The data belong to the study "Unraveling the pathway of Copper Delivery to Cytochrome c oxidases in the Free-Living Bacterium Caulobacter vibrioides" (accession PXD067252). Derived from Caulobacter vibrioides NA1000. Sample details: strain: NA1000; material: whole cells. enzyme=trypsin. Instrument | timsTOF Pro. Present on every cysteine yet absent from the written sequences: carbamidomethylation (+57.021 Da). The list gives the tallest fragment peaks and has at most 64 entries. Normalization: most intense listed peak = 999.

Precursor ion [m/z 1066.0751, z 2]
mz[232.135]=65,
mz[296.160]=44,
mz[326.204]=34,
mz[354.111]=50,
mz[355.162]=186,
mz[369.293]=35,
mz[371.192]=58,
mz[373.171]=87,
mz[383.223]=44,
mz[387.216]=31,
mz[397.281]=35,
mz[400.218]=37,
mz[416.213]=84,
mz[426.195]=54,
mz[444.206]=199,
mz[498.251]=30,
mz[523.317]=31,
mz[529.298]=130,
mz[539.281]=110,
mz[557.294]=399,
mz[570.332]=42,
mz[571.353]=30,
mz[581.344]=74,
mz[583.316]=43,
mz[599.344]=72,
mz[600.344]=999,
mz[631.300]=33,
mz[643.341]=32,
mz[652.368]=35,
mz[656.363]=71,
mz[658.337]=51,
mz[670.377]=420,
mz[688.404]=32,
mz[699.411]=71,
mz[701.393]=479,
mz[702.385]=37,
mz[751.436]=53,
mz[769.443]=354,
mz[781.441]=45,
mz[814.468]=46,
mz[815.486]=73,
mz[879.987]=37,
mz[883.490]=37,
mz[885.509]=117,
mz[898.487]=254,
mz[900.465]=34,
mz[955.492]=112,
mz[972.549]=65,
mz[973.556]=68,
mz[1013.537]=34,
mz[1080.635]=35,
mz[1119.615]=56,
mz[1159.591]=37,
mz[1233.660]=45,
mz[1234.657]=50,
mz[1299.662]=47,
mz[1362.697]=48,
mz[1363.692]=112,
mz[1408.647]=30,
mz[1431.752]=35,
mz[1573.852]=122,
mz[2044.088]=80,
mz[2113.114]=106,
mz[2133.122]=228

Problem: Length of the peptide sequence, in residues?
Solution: Length: 22 residues.

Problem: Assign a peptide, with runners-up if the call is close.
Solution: AATEALLVEGGFSALTPSAIGR - firm, 99%

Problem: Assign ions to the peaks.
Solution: 600.344 y6 | 701.393 y7 | 814.468 y8 | 885.509 y9 | 972.549 y10 | 1119.615 y11 | 1233.660 y13 | 1362.697 y14 | 879.987 y18^2 | 373.171 b4 | 444.206 b5 | 557.294 b6 | 670.377 b7 | 769.443 b8 | 898.487 b9 | 955.492 b10 | 1159.591 b12 | 583.316 y6-17 | 355.162 b4-18 | 426.195 b5-18 | 539.281 b6-18 | 652.368 b7-18 | 751.436 b8-18 | 1299.662 b14-18 | 416.213 a5 | 529.298 a6 | 397.281 internal-ALLV | 973.556 y10 M+1 | 1234.657 y13 M+1

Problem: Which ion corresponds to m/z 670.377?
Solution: The annotation at m/z 670.377 is b7, which stands for the first 7 residues (AATEALL), charge 1+.

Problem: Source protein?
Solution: TetR-family transcriptional regulator (CCNA_02745, A0A0H3CBC7), residues 27 to 48.

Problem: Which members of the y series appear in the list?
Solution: y6, y7, y8, y9, y10, y11, y13, y14 and y18.

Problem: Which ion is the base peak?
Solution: The m/z 600.344 peak is y6, meaning the last 6 residues (PSAIGR), charge 1+.